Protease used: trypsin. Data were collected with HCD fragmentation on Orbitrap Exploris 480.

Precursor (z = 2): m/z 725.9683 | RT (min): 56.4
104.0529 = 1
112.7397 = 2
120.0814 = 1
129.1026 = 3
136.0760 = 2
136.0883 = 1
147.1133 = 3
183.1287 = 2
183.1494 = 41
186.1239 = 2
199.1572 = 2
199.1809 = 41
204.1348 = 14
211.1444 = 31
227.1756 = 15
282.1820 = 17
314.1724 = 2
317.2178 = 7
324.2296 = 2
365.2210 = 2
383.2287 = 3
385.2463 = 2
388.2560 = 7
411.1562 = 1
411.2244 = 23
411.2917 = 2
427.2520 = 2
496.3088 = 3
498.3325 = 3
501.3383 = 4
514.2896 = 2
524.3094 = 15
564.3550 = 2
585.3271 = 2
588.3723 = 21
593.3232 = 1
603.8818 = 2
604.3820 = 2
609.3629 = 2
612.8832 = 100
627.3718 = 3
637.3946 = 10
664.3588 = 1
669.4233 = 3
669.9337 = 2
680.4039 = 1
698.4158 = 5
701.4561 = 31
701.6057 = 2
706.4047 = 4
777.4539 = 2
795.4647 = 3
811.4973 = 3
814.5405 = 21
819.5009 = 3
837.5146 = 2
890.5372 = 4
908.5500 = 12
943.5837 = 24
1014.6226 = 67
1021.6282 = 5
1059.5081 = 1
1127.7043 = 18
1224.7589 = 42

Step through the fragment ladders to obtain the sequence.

The 2+ precursor at m/z 725.9683 corresponds to a neutral mass of 1449.922 Da.

y ladder from the C-terminus, baseline water + proton = 19.018:
y1 147.1133: +128.0955 = K
y2 204.1348: +57.0215 = G
y3 317.2178: +113.0830 = L/I
y4 388.2560: +71.0382 = A
y5 501.3383: +113.0823 = L/I
y6 588.3723: +87.0340 = S
y7 701.4561: +113.0838 = L/I
y8 814.5405: +113.0844 = L/I
y9 943.5837: +129.0432 = E
y10 1014.6226: +71.0389 = A
y11 1127.7043: +113.0817 = L/I
y12 1224.7589: +97.0546 = P
Delta mass, final y ion to intact peptide (MH+): 226.17 = tentatively L/I + L/I

b ladder from the N-terminus, baseline proton = 1.007:
b2 227.1756: +226.1683 = tentatively L/I + L/I
b3 324.2296: +97.0540 = P
b? 637.3946: +313.1650 = an unresolved gap

So far the sequence reads (226.1683 Da)PLAELLSLALGK, with masses in place of the unread parts. Mass does not tell L from I, so L stands for either.

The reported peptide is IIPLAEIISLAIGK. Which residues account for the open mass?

II accounts for the 226.1683 gap (calc. 226.168).
The whole peptide comes to 1449.917 Da, against 1449.922 measured.

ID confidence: high, 99%
Annotation:
mz,ion
129.1026,y1-H2O
147.1133,y1
183.1494,internal-IP-CO
186.1239,y2-H2O
199.1809,a2
204.1348,y2
211.1444,internal-IP
227.1756,b2
282.1820,internal-PLA
314.1724,internal-LAE
317.2178,y3
324.2296,b3
385.2463,internal-ISLA
388.2560,y4
411.2244,internal-PLAE
501.3383,y5
524.3094,internal-PLAEI
564.3550,y11++
588.3723,y6
603.8818,y12-H2O++
604.3820,y12-H2O++ isotope
612.8832,y12++
637.3946,b6
669.4233,y13++
701.4561,y7
814.5405,y8
943.5837,y9
1014.6226,y10
1127.7043,y11
1224.7589,y12